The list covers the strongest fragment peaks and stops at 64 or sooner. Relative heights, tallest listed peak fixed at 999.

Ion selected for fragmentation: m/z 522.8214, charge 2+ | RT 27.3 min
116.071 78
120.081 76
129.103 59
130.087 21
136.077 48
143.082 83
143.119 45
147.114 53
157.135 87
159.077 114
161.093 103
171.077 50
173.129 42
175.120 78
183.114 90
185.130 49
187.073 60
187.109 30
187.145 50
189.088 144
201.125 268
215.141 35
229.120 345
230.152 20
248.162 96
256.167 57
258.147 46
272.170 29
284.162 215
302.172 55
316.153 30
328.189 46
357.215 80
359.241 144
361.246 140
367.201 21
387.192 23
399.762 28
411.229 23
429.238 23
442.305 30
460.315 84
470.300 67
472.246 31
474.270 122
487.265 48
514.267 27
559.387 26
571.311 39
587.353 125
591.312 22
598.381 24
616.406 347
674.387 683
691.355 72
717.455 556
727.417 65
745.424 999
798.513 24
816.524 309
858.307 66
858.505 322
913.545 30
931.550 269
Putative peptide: LDVTGVVLTK
Certainty: 99%
Precursor mass error: +5.3 ppm | From protein: Signal recognition particle protein (ffh, A0A4P6HYX9)
Peaks accounted for:
116.071 78 unknown
120.081 76 unknown
129.103 59 y1-H2O
130.087 21 y1-NH3
136.077 48 unknown
143.082 83 unknown
143.119 45 unknown
147.114 53 y1
157.135 87 unknown
159.077 114 unknown
161.093 103 unknown
171.077 50 unknown
173.129 42 unknown
175.120 78 unknown
183.114 90 unknown
185.130 49 unknown
187.073 60 unknown
187.109 30 unknown
187.145 50 unknown
189.088 144 unknown
201.125 268 a2
215.141 35 unknown
229.120 345 b2
230.152 20 y2-H2O
248.162 96 y2
256.167 57 int. GVV
258.147 46 int. VTG
272.170 29 unknown
284.162 215 unknown
302.172 55 unknown
316.153 30 int. DVT
328.189 46 b3
357.215 80 int. VTGV
359.241 144 unknown
361.246 140 y3
367.201 21 unknown
387.192 23 unknown
399.762 28 y8-H2O 2+
411.229 23 b4-H2O
429.238 23 b4
442.305 30 y4-H2O
460.315 84 y4
470.300 67 unknown
472.246 31 unknown
474.270 122 unknown
487.265 48 unknown
514.267 27 unknown
559.387 26 y5
571.311 39 unknown
587.353 125 unknown
591.312 22 unknown
598.381 24 unknown
616.406 347 y6
674.387 683 unknown
691.355 72 unknown
717.455 556 y7
727.417 65 unknown
745.424 999 unknown
798.513 24 y8-H2O
816.524 309 y8
858.307 66 unknown
858.505 322 unknown
913.545 30 y9-H2O
931.550 269 y9
Further peaks fit a co-eluting peptide: STIASLDALR, 2+, precursor 523.80. Ions: 175.120 y1, 189.088 b2, 302.172 b3, 359.241 y3, 474.270 y4, 587.353 y5, 674.387 y6, 745.424 y7, 858.505 y8

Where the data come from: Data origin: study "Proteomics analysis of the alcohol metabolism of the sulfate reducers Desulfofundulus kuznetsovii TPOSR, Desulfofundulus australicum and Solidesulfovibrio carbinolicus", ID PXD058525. The sample: material: cells; genotype: wild type; treatment: electron donor: methanol; dose: 20 mM; medium: sulfate basal medium with cobalt and vitamin B12; time: mid-exponential phase. The protease here was trypsin. Fragment spectra were generated by HCD and measured on Orbitrap Exploris 480.